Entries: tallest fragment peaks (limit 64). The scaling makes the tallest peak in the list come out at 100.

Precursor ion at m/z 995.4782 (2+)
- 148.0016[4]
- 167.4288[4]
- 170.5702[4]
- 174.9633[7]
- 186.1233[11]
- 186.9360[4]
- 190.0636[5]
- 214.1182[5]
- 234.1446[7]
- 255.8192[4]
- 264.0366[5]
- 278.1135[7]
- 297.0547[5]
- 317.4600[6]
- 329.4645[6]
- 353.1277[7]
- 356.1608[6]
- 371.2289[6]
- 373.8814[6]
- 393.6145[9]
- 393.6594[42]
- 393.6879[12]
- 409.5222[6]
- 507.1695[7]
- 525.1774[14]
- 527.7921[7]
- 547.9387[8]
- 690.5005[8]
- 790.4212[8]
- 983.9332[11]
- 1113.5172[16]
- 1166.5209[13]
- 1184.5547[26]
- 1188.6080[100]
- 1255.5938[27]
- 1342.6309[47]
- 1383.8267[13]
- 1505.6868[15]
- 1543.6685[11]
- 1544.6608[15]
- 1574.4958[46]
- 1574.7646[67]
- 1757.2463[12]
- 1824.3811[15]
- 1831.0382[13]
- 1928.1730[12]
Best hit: VGLTNYSAAYC[Carbamidomethyl]TGLLC[Carbamidomethyl]AR
Match confidence: good
Modifications: carbamidomethylation on C11 and carbamidomethylation on C16
Chemical formula: C85H136N24O27S2
Cleavages seen: 7 of 17
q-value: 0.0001
From protein: Large ribosomal subunit protein uL18 (A0A5K4FC15)
Location: 90-107
Taxon: Schistosoma mansoni
Observed mass: 1988.942 Da
Fragment assignments:
b(4)+: 371.2289
y(7)+: 790.4212
y(9)+: 1113.5172
y(10)+: 1184.5547
y(11)+: 1255.5938
y(12)+: 1342.6309
y(13)+: 1505.6868

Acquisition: The sample was prepared from Schistosoma mansoni. Sample conditions: material: esophageal fragment of adult worm; time: adult, 45 days after mouse infection. Peptides were produced with trypsin as the protease. Instrument used: Q Exactive HF.